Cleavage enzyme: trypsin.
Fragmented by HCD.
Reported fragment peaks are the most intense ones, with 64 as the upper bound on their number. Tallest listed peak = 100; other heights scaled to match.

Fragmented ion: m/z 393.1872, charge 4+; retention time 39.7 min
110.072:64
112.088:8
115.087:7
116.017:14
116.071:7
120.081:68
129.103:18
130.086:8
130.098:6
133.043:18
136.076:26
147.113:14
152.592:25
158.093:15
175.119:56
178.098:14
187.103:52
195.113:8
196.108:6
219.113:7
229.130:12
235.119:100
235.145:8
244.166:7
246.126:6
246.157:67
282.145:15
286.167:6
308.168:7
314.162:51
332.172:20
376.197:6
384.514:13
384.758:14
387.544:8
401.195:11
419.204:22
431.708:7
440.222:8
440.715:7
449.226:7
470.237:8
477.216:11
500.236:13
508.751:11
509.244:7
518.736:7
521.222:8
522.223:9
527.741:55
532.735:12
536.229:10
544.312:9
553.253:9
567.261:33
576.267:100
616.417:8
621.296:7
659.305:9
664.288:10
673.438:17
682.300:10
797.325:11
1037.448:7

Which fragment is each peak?
576.267: y9^2
235.119: b2
120.081: imm. F
246.157: y2
110.072: imm. H
175.119: y1
527.741: y8^2
314.162: b3-H2O
567.261: y9-H2O^2
419.204: b4
332.172: b3
133.043: imm. C(cam)
282.145: int(PPS)
158.093: y1-NH3
500.236: b9-H2O^2
384.514: y9^3
229.130: y2-NH3
797.325: y6
401.195: b4-H2O
477.216: y7^2
664.288: y5-H2O
682.300: y5
536.229: y4-NH3
553.253: y4
659.305: y11-H2O^2
470.237: int(PTRD)
112.088: imm. R-NH3
195.113: int(PP)
1037.448: y8-NH3
518.736: y8-H2O^2
219.113: int(FA)
509.244: b9^2
376.197: y3-NH3

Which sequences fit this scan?
HPPSPTRDEC[+57.0215]FAR
Probability correct: 0.99

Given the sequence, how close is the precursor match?
The calculated value is m/z 393.1861, and the resulting error is +2.7 ppm.

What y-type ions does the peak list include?
y1, y2, y4, y5, y6, y7, y8 and y9.